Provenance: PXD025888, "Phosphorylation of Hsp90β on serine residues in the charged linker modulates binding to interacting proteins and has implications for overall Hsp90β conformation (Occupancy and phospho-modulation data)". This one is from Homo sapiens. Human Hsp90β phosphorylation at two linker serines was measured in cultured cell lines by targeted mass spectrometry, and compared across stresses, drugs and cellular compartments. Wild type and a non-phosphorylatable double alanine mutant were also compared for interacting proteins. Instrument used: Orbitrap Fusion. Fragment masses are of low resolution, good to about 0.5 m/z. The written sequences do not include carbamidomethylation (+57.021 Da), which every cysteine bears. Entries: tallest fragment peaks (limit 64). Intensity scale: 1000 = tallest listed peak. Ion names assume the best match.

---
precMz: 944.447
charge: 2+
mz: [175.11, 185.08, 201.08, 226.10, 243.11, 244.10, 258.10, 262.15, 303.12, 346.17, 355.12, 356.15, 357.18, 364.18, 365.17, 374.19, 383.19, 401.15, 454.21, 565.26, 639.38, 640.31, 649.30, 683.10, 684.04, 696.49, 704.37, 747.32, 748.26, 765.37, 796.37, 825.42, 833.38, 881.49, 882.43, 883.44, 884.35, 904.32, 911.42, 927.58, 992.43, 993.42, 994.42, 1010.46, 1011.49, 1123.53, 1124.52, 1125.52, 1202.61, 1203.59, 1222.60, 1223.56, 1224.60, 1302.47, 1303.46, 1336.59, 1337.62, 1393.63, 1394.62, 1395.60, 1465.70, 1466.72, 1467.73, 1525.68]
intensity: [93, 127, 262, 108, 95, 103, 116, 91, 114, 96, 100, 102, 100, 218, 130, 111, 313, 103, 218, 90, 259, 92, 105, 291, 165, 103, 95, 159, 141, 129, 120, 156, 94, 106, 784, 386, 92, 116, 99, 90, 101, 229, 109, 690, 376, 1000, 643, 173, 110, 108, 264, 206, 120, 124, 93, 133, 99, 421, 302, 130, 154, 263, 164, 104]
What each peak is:
185.08 → y1
201.08 → b2
346.17 → b3-H2O
364.18 → b3
383.19 → y3
454.21 → y4
565.26 → y5-NH3
639.38 → y6
640.31 → y6 iso1
649.30 → b6-NH3
747.32 → b7-H2O
765.37 → b7
825.42 → y8
882.43 → y9
883.44 → y9 iso1
992.43 → y10-H2O
993.42 → y10-NH3
994.42 → y10-NH3 iso1
1010.46 → y10
1011.49 → y10 iso1
1123.53 → y11
1124.52 → y11 iso1
1222.60 → y12
1223.56 → y12 iso1
1336.59 → y13
1337.62 → y13 iso1
1393.63 → y14
1394.62 → y14 iso1
What it could be:
- EAYMGNVLQGGEGQAPTR[Label:13C(6)15N(4)] (0.99)
Chemical formula: C72[13C]6H124N20[15N]4O28S
Bond coverage: 13 of 17
Protein's organism: Homo sapiens
Precursor neutral mass: 1886.879 Da
Order not fixed by the main ion series: E1-A2, G11-E12, G13-Q14, P16-T17